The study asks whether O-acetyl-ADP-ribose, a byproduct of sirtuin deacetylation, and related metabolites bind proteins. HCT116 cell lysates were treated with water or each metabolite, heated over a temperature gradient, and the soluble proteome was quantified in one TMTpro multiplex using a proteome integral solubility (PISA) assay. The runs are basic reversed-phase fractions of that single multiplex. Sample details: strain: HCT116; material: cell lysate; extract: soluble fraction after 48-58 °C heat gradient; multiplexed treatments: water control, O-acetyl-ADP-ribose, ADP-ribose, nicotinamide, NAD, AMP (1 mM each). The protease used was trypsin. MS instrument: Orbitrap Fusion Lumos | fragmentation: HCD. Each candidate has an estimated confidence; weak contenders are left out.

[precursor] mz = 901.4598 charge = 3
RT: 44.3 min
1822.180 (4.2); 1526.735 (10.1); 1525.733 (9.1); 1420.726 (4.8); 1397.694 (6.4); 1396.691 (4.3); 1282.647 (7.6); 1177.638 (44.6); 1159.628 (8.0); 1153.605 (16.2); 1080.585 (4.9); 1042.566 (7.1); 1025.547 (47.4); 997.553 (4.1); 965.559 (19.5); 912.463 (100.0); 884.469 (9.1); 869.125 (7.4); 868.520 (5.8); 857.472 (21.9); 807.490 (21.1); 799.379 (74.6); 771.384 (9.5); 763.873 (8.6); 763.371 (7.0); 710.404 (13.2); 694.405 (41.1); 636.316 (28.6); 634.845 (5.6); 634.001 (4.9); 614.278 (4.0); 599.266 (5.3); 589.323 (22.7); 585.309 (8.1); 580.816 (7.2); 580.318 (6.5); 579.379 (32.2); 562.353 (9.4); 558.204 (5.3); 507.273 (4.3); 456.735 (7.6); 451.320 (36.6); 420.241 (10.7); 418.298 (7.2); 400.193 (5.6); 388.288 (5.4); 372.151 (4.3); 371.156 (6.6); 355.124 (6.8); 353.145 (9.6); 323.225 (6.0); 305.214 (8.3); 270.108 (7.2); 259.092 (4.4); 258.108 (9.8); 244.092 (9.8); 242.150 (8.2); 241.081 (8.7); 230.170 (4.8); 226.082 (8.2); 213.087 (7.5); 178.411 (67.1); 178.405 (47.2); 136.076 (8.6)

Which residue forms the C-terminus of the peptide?
Residue: lysine (K).

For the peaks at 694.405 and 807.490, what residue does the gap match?
For a gap of 113.085, the match is leucine or isoleucine (L/I), with residue mass 113.084.

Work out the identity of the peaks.
136.076 (Y immonium), 213.087 (PD internal), 226.082 (EN-H2O internal), 242.150 (LQ internal), 244.092 (EN internal), 258.108 (QE internal), 270.108 (PDG internal), 305.214 (intact tag), 371.156 (PDGT internal), 372.151 (QEN internal), 420.241 (b1), 451.320 (y1), 507.273 (b2), 562.353 (y2-NH3), 579.379 (y2), 580.318 (y8-H2O++), 580.816 (y8-H2O++ iso1), 589.323 (y8++), 599.266 (PDGTLD internal), 636.316 (b3), 694.405 (y3), 771.384 (a4), 799.379 (b4), 807.490 (y4), 884.469 (a5), 912.463 (b5), 965.559 (y6), 997.553 (a6), 1025.547 (b6), 1080.585 (y7), 1153.605 (b7), 1159.628 (y8-H2O), 1177.638 (y8), 1282.647 (b8), 1396.691 (b9), 1397.694 (b9 iso1), 1420.726 (y10), 1525.733 (b10), 1526.735 (b10 iso1)

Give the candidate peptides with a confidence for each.
(+304.21)-DSEYLLQENEPDGTLDQK(+304.21)
Certainty: almost certain